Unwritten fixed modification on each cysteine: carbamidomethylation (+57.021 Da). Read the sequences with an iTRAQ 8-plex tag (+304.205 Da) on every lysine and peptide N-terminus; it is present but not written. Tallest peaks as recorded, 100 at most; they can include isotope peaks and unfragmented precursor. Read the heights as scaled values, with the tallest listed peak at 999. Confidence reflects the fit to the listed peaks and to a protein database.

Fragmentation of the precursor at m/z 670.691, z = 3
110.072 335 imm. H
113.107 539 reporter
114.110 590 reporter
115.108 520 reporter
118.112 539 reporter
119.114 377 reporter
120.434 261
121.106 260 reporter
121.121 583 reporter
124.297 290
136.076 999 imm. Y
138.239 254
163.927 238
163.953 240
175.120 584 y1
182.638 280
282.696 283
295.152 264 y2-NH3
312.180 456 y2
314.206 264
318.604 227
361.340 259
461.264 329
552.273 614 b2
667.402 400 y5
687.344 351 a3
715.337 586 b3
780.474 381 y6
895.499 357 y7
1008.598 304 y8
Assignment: SCYLSSLDLLLEHR (prob. 0.99)
Modifications: only the fixed ones; Chemical formula: C81[13C]7H144N23[15N]O27S; Share of listed intensity explained: 76%; Cleavages seen: 8 of 13; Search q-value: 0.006; Observed mass: 2009.051 Da

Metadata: Sampled organism(s): Capra hircus. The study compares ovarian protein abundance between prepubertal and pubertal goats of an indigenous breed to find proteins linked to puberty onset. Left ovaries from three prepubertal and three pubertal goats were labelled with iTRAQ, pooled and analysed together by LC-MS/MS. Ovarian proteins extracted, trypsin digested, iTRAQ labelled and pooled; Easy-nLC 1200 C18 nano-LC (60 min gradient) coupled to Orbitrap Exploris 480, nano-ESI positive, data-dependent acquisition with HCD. Conditions of this sample: strain: Anhui white goat; material: ovary; itraq mix: prepubertal and pubertal ovaries. Enzymatic digestion was performed using trypsin.